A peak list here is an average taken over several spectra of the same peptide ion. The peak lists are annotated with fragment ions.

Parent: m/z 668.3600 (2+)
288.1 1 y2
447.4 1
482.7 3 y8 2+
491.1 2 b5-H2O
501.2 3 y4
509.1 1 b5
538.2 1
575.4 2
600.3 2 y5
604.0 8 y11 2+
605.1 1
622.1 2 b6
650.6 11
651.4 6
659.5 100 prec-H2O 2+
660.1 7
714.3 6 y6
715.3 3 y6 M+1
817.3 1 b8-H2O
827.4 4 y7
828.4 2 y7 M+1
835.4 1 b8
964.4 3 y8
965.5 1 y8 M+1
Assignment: EGGQHLNVNVLR
Conf.: almost certain, 99%
Modified residues: none | Intensity explained: 83% | From protein: Autonomous glycyl radical cofactor (grcA, P68066) | Residues whose order the peaks leave open: G2-Q4, N9-V10, L11-R12

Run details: Organism(s): Escherichia coli. The data were collected using CID fragmentation. Low-resolution MS/MS; allow 0.5 m/z on fragment masses.